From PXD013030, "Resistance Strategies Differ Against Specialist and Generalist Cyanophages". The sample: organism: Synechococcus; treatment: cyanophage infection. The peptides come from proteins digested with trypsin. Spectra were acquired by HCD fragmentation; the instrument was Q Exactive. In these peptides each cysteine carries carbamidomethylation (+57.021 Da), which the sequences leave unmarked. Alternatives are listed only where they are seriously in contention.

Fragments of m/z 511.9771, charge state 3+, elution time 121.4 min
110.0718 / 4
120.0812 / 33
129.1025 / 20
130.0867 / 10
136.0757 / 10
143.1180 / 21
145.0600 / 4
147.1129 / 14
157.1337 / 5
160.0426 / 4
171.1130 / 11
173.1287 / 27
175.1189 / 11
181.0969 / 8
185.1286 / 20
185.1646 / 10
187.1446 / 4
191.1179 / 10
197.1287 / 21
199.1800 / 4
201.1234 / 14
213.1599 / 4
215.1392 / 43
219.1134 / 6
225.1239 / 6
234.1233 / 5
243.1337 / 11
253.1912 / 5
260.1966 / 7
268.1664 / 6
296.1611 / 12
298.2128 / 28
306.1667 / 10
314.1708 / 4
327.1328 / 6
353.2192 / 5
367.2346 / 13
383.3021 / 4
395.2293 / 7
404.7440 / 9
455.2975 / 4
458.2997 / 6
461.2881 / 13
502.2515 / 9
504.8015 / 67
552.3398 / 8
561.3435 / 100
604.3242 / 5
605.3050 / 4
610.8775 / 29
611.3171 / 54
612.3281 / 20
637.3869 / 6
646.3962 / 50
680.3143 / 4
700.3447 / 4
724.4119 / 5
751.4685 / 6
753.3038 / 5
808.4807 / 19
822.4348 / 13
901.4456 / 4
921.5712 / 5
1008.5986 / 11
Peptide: ELAVISIGHRPTLK 99%
Mods: none | Calculated monoisotopic mass: 1532.9039 Da | Precursor mass error: +3.7 ppm | Backbone bonds with an ion: 9 of 13 | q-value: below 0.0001 | Measured neutral mass: 1532.909 Da | Stretches of unproven order: E1-L2, G8-R10, P11-T12
Peak annotations:
| m/z | ion |
|---|---|
| 110.0718 | immonium H |
| 129.1025 | y1-H2O |
| 130.0867 | y1-NH3 |
| 143.1180 | int AV-CO |
| 147.1129 | y1 |
| 157.1337 | int LA-CO |
| 171.1130 | int AV |
| 173.1287 | int IS-CO |
| 185.1286 | int LA |
| 185.1646 | int VI-CO |
| 201.1234 | int IS |
| 213.1599 | int VI |
| 215.1392 | a2 |
| 225.1239 | b2-H2O |
| 243.1337 | b2 |
| 260.1966 | y2 |
| 296.1611 | b3-H2O |
| 314.1708 | b3 |
| 395.2293 | b4-H2O |
| 404.7440 | y7++ |
| 458.2997 | y4 |
| 461.2881 | y8++ |
| 504.8015 | y9++ |
| 552.3398 | y10-H2O++ |
| 561.3435 | y10++ |
| 610.8775 | y11++ |
| 637.3869 | y12-H2O++ |
| 646.3962 | y12++ |
| 808.4807 | y7 |
| 921.5712 | y8 |
| 1008.5986 | y9 |